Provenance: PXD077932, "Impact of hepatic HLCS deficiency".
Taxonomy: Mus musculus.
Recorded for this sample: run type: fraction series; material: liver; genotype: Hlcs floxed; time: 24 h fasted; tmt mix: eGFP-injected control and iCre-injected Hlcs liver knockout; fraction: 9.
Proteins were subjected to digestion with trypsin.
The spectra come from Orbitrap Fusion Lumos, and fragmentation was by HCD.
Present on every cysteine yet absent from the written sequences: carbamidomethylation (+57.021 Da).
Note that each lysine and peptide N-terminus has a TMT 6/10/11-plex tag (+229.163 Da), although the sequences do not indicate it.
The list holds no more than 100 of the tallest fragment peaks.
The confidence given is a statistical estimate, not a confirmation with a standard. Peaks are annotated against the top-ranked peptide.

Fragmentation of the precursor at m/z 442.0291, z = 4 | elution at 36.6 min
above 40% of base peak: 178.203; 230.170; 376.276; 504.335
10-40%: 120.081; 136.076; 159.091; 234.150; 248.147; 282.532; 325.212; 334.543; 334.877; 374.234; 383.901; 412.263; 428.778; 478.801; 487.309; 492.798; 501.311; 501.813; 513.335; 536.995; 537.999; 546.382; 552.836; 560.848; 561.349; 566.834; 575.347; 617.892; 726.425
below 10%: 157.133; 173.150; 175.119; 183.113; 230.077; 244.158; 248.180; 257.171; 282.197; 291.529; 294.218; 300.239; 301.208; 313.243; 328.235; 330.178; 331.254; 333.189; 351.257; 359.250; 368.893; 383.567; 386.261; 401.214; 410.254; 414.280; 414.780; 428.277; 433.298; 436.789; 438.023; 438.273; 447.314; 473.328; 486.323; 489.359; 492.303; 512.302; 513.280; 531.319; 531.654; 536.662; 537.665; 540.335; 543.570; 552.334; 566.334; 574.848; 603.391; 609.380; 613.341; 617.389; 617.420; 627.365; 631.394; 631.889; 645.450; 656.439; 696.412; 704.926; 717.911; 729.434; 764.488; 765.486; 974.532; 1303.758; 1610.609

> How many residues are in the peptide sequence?
Residues: 8.

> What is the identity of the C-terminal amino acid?
Residue: lysine (K).

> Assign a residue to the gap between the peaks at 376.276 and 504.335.
Spacing 128.059 -> glutamine (Q), residue mass 128.059.

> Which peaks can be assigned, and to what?
- y1 +K, 376.276
- y2 +Q, 504.335
- y3 +I, 617.420
- y4 +F, 764.488
- b1^2 +K, 294.218
- b3^2 +RE, 436.789
- b3^3, 291.529
- b4^2 +E, 501.311
- b4^3, 334.543
- b5^2 +F, 574.848
- b5^3, 383.567
- y1-NH3, 359.250
- y2-H2O, 486.323
- y2-NH3, 487.309
- y2-NH3^2, 244.158
- y4-NH3^2, 374.234
- b3-NH3^2, 428.277
- b4-H2O^2, 492.303
- b4-NH3^2, 492.798
- b5-NH3^2, 566.334
- imm F, 120.081
- intact tag, 230.170
- b4^2 13C, 501.813

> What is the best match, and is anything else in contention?
KREEFIQK (very strong, 99%)

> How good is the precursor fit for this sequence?
The deviation from the calculated m/z of 442.0289 is +0.4 ppm.